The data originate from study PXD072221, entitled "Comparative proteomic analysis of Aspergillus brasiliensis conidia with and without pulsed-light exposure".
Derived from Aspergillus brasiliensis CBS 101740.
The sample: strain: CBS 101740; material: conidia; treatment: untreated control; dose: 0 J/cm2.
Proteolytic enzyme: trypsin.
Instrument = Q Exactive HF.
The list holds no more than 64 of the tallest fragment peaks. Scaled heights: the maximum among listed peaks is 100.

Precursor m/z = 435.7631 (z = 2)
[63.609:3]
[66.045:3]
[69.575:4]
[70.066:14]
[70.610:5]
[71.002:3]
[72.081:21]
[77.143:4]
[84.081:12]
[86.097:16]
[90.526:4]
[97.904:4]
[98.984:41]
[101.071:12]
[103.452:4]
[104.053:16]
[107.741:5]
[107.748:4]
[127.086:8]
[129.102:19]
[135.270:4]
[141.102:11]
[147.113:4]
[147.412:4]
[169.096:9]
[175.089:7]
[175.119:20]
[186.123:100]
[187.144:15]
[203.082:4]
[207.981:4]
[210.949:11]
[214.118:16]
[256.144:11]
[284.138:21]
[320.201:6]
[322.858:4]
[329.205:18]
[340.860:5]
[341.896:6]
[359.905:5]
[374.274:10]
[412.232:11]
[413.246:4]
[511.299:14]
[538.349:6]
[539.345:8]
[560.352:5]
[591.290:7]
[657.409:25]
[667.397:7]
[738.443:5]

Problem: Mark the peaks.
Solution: y(1) +K = 147.11; y(3) +KV = 374.27; y(4) +W = 560.35; y(5) +P = 657.41; y(5)++ = 329.21; b(2) +NV = 214.12; y(1)-H2O = 129.10; a(2) = 186.12; internal PWK = 412.23; internal VPWK = 511.30; imm P = 70.07; imm V = 72.08; imm K-NH3 = 84.08

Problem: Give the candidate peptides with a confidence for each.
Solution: NVPWKVK
Certainty: 85%